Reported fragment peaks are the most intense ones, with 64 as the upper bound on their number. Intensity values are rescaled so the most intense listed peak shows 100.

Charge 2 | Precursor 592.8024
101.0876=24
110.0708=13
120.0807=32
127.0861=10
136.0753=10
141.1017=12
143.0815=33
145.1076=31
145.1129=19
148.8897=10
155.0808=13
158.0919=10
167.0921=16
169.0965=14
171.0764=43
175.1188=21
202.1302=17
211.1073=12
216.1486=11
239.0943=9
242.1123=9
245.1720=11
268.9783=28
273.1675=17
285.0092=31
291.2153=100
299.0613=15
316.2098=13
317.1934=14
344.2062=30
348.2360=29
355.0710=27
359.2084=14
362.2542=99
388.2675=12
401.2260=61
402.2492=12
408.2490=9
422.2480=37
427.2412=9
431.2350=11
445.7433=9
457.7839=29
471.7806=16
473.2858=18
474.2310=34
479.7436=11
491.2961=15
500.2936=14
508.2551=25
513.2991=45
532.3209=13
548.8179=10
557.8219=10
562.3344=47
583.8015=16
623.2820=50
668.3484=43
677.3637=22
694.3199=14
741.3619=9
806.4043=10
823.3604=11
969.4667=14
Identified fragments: 136.0753 (imm Y) | 216.1486 (b1) | 291.2153 (y1) | 362.2542 (y2) | 473.2858 (y3-H2O) | 491.2961 (y3) | 508.2551 (b3) | 562.3344 (y4) | 583.8015 (parent-H2O²⁺) | 623.2820 (b4) | 677.3637 (y5) | 694.3199 (b5) | 806.4043 (y6) | 823.3604 (b6) | 969.4667 (y7)
Likeliest peptide: (itraq4)-AYEDAEAK(itraq4), confident
Mods: an iTRAQ 4-plex tag on the N-terminus and an iTRAQ 4-plex tag on K8; Elemental formula: C46[13C]6H81N11[15N]2O18; Calculated monoisotopic mass: 1183.5965 Da; Precursor error: -5.2 ppm; Bond coverage: 7 of 7; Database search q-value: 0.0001; Source protein: cGMP-dependent protein kinase 1 (PRKG1, Q13976); Location: 335-342; Taxon: Homo sapiens; Precursor neutral mass: 1183.590 Da; Stretches of unproven order: none

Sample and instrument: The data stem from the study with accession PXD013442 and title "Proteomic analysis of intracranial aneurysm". The analysed material came from Homo sapiens. Experimental condition: material: brain vessel tissue; groups in itraq mix: control and three intracranial aneurysm subgroups (pooled). Proteins were proteolysed with trypsin. Acquired on LTQ Orbitrap with HCD.